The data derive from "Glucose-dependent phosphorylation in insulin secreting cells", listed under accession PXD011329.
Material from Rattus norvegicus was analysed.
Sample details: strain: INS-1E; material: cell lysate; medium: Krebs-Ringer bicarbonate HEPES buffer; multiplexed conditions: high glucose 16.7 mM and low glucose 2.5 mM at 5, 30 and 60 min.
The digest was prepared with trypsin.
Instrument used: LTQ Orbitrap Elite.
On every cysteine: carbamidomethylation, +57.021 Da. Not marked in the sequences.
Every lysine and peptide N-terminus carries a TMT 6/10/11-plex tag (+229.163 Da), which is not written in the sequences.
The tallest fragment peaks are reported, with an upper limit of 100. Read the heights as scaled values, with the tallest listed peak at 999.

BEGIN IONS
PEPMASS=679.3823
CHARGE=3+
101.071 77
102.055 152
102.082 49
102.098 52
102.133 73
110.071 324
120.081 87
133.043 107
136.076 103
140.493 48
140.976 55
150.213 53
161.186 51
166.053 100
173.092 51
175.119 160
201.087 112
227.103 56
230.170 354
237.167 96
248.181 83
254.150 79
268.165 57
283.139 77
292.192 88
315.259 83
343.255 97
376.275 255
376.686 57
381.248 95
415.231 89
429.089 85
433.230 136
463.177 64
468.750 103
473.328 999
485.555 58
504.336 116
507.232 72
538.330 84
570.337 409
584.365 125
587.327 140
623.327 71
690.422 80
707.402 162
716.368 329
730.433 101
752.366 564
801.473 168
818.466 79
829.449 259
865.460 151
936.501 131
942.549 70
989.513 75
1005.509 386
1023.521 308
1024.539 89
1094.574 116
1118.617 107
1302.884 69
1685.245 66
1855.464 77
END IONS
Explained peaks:
y1 +K	376.275
y2 +P	473.328
y2²⁺	237.167
y4 +EQ	730.433
y5 +A	801.473
y11²⁺	707.402
b3 +TYE	623.327
b4 +E	752.366
b5 +I	865.460
b6 +A	936.501
b7 +S	1023.521
y3-NH3	584.365
b7-H2O	1005.509
imm(Q)	101.071
imm(E)	102.055
imm(Y)	136.076
tag ion	230.170
Proposed sequence: TYEEIASLVAEQPK
Confidence in the match: 0.99
PTMs: only the fixed ones
Calculated monoisotopic mass: 2035.1243 Da
Bonds covered: 9 of 13